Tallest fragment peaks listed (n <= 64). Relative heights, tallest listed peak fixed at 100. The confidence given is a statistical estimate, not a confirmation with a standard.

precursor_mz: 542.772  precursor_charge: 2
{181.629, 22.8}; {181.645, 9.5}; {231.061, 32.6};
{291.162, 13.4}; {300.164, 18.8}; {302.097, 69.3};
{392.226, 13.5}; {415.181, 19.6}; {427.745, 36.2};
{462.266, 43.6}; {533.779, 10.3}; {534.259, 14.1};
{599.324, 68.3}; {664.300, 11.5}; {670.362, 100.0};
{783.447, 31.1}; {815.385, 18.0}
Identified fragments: 462.266 (y4), 599.324 (y5 +H), 300.164 (y5^2+), 670.362 (y6 +A), 783.447 (y7 +L), 392.226 (y7^2+), 427.745 (y8^2+ +A), 231.061 (b2 +DD), 302.097 (b3 +A), 415.181 (b4 +L), 291.162 (y5-H2O^2+), 534.259 (p-NH3^2+)
Sequences that fit:
1. DDALAHSSIR - 0.99
Elemental formula: C44H73N15O17 | Matched intensity: 86% | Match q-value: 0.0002 | Source protein: Cysteine desulfurase, mitochondrial (NFS1, P25374) | Observed mass: 1083.529 Da | Residues the ladder does not order: S7-R10

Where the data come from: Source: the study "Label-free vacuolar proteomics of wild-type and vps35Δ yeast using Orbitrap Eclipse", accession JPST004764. This sample is of Saccharomyces cerevisiae origin. Experimental condition: strain: BY4741; material: isolated vacuoles; genotype: wild type; time: stationary phase. Cleavage enzyme: trypsin. Data were collected with HCD fragmentation on Orbitrap Eclipse.